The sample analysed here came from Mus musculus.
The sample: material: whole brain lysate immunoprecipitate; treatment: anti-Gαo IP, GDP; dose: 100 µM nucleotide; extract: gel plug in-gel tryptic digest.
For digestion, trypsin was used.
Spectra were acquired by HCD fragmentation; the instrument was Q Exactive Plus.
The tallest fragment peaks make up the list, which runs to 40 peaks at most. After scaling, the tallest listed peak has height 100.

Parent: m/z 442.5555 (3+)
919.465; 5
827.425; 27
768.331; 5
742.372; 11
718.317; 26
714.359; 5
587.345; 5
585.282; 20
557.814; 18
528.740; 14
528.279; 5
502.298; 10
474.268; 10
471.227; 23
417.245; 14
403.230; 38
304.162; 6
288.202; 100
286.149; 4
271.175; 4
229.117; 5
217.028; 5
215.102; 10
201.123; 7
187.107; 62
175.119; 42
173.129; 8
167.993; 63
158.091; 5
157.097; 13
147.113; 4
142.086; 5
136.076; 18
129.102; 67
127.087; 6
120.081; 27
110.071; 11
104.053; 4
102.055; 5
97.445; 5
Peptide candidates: {"GVIDMGNSLIER with a sodium ion in place of a proton (+21.982 Da) (unlocalised)": 0.90}
Protein's organism: Mus musculus | Measured neutral mass: 1324.645 Da
Ion assignments: 102.06 is imm. E, 104.05 is imm. M, 129.10 is a2, 157.10 is b2, 158.09 is y1-NH3, 175.12 is y1, 286.15 is y2-H2O, 304.16 is y2, 417.25 is y3, 528.74 is y9²⁺, 585.28 is y10²⁺, 919.47 is y8